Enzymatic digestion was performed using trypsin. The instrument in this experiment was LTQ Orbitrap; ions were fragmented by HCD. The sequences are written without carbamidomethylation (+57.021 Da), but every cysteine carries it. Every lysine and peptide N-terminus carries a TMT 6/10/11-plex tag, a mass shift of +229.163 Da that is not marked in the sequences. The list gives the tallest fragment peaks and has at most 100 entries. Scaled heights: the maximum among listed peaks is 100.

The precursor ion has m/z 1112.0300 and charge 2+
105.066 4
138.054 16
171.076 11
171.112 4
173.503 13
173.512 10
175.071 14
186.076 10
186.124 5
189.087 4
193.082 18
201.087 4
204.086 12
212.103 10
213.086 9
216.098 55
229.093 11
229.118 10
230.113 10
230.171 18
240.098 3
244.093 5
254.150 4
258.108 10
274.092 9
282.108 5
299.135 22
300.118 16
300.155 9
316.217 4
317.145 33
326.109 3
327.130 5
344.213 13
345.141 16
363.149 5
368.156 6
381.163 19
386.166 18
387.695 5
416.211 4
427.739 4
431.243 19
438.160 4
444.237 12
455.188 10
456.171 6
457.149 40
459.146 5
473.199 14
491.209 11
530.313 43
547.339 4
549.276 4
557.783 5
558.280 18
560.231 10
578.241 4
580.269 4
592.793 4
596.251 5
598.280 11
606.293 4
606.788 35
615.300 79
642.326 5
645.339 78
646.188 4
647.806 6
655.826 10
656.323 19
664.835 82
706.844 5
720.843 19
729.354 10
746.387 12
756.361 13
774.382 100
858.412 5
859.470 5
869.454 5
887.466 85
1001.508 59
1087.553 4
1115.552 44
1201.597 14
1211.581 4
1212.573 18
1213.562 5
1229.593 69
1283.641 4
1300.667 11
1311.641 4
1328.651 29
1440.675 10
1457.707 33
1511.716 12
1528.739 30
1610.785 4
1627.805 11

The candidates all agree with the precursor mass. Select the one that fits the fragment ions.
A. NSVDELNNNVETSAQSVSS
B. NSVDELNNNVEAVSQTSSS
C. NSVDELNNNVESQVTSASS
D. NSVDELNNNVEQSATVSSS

Answer: B
Matched b and y ion counts: 12 for A, 16 for B, 12 for C and 12 for D.

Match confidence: firm, 99%
Fragment ions:
171.076	int. TS-H2O
171.112	int. AV
175.071	y2-H2O
189.087	int. TS
193.082	y2
201.087	int. EA
212.103	int. QT-H2O
216.098	int. SQ
229.093	int. NN
229.118	int. VE
230.113	int. QT
230.171	intact tag
299.135	int. SQT-H2O
300.155	int. VEA
316.217	a1
317.145	int. SQT
344.213	b1
363.149	y4-H2O
381.163	y4
416.211	int. VSQT
431.243	b2
491.209	y5-H2O
530.313	b3
578.241	y6-H2O
596.251	y6
645.339	b4
746.387	a5
774.382	b5
859.470	a6
869.454	b6-H2O
887.466	b6
1001.508	b7
1087.553	a8
1115.552	b8
1201.597	a9
1211.581	b9-H2O
1212.573	b9-NH3
1229.593	b9
1300.667	a10
1311.641	b10-NH3
1328.651	b10
1440.675	b11-NH3
1457.707	b11
1511.716	b12-NH3
1528.739	b12
1610.785	b13-NH3
1627.805	b13